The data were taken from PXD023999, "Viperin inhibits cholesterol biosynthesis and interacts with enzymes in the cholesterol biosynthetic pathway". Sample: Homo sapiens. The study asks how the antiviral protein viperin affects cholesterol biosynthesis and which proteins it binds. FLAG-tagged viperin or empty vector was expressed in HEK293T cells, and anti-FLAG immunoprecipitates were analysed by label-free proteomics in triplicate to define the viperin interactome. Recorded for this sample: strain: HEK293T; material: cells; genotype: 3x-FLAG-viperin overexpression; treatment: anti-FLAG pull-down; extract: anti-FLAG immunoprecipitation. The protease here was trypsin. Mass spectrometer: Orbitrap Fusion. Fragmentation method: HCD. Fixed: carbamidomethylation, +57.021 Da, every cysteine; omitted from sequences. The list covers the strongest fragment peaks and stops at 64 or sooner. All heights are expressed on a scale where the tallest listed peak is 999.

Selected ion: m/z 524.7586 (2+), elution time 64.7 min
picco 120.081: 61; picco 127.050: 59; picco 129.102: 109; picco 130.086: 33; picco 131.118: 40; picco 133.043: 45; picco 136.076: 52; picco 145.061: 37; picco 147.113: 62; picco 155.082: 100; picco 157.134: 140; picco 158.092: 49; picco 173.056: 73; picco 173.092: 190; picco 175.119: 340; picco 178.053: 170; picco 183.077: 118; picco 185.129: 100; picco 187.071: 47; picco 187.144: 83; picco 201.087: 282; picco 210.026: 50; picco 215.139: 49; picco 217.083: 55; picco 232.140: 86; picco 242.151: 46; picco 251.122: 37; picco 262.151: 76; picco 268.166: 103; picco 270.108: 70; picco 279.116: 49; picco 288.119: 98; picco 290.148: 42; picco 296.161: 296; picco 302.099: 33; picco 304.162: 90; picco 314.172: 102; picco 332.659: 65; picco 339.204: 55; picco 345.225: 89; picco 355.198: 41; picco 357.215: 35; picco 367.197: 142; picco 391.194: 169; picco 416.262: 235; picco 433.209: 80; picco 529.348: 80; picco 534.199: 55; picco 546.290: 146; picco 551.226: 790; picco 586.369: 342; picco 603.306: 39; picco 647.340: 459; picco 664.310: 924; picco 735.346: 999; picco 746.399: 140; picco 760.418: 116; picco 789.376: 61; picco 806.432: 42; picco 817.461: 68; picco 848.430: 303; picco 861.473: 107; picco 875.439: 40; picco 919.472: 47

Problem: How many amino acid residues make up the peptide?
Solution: A total of 9 residues.

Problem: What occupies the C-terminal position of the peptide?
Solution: Residue: arginine (R).

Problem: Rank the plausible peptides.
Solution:
1) EALALCTDR (confidence 99%)

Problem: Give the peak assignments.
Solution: 735.346 [y6], 664.310 [y5], 551.226 [y4], 175.119 [y1], 848.430 [y7], 296.161 [b3-H2O], 201.087 [b2], 173.092 [a2], 391.194 [y3], 367.197 [b4-H2O], 157.134 [int AL-CO], 183.077 [b2-H2O], 314.172 [b3], 185.129 [int AL], 332.659 [y5++], 217.083 [int TD], 534.199 [y4-NH3], 158.092 [y1-NH3], 919.472 [y8], 133.043 [imm. C(cam)], 290.148 [y2]
Probably mixed in: ADTLTLEER [z=2] - 187.071 [b2], 288.119 [b3], 304.162 [y2], 433.209 [y3], 546.290 [y4], 647.340 [y5], 760.418 [y6], 861.473 [y7]